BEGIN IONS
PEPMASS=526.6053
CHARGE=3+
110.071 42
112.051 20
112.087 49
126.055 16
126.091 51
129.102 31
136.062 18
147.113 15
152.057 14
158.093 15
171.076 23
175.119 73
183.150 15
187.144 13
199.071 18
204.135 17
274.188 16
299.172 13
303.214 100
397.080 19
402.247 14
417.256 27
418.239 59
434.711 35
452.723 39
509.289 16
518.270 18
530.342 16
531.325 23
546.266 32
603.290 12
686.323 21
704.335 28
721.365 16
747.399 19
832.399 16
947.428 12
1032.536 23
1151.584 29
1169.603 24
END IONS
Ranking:
1. ESPLHGTQN(-nh3)TINKR	0.20
2. ESPLHGTQ(-nh3)NTINKR	0.15
3. another sequence or form	0.65
These differ only in where the modification sits.
Measured neutral mass: 1576.794 Da
Ions assigned (best match): y_1 at 175.12; y_2 at 303.21; y_3 at 417.26; y_4 at 530.34; y_10 at 1151.58; b_9 at 947.43; y_1-NH3 at 158.09; b_2-H2O at 199.07; b_5-H2O at 546.27; b_6-H2O at 603.29; b_7-H2O at 704.34; b_8-H2O at 832.40; immonium H at 110.07; immonium R-NH3 at 112.09

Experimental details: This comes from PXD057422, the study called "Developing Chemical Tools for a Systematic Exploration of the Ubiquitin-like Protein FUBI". Sample organism: Homo sapiens. Sample conditions: strain: HEK293T; material: cell lysate pulldown; extract: neutravidin affinity pulldown. Enzyme used for proteolysis: trypsin. Measured on Orbitrap Exploris 480. Fragment m/z values are singly charged equivalents where a charge could be assigned, and as recorded otherwise.